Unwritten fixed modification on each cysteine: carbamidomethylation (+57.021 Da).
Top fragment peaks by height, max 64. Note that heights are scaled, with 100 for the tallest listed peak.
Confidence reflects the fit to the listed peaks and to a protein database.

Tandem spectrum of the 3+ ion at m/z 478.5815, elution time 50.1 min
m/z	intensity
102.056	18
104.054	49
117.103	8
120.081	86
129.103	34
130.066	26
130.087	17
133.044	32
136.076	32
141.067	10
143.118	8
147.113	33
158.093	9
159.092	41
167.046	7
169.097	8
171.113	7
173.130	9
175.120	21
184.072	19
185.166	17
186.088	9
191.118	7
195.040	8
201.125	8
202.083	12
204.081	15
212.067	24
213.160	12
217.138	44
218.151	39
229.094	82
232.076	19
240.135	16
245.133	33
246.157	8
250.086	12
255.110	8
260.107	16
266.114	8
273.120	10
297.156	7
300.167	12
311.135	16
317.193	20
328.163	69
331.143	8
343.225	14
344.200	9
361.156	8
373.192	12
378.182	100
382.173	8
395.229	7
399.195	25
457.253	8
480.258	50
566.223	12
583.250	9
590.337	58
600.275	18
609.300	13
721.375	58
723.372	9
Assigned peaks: 229.094 is b2 | 328.163 is b3 | 590.337 is y5 | 721.375 is y6 | 104.054 is immonium M | 129.103 is y1-H2O | 147.113 is y1 | 133.044 is immonium C(cam) | 399.195 is b4 | 212.067 is b2-NH3 | 600.275 is b6 | 130.087 is y1-NH3 | 311.135 is b3-NH3 | 300.167 is a3 | 273.120 is int ANS | 583.250 is b6-NH3 | 331.143 is int ACV | 382.173 is b4-NH3 | 255.110 is int ANS-H2O
Sequence: NNVANSLMIACVK
How sure: 0.99
Molecular formula: C59H104N18O19S2 | Calculated mass: 1432.7167 Da | Source protein: Ornithine carbamoyltransferase (argF, S6A930) | Observed mass: 1432.723 Da

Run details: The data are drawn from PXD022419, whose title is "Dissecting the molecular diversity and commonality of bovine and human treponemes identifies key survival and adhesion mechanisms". The sample: organism: Treponema sp. T19; material: cell pellet. The protein sample was treated with trypsin for digestion. Run on Q Exactive.